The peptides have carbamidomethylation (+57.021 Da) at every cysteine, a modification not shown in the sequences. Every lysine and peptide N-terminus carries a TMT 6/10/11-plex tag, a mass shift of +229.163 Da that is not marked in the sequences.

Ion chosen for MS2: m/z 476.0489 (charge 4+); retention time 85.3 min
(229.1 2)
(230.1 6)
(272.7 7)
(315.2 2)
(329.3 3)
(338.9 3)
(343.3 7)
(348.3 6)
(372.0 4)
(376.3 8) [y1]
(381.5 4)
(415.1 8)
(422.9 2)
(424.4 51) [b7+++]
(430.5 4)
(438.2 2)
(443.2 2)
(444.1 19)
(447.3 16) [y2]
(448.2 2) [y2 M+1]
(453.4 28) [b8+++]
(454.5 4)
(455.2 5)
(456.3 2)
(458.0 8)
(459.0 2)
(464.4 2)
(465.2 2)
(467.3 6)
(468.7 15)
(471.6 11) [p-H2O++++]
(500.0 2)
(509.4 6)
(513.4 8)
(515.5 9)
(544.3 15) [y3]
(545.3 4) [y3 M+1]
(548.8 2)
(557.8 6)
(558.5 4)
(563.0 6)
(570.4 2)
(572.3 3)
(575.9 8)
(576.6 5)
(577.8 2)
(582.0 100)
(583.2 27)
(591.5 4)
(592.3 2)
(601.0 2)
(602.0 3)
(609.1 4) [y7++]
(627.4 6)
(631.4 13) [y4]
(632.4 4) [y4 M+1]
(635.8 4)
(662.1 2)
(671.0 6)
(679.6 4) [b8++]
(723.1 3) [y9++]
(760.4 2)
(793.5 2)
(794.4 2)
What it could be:
#1 ARVEKVESPAK - confident
Modifications: only the fixed ones; Formula: C76[13C]12H152N19[15N]3O23; Theoretical neutral mass: 1900.1714 Da; Error: -2.6 ppm; Share of listed intensity explained: 32%; Cleavages seen: 6 of 10; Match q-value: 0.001; Neutral mass: 1900.166 Da

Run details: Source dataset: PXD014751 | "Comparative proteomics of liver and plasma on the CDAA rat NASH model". The sample is from Rattus norvegicus. Conditions of this sample: strain: Han Wistar (RjHan:WI); time: 12 weeks on diet; diet: CDAA and CSAA animals mixed in one TMT plex. Digestion of the proteins employed trypsin. Note that the data were acquired on Orbitrap Fusion Lumos with CID fragmentation. Low-resolution MS/MS; allow 0.5 m/z on fragment masses.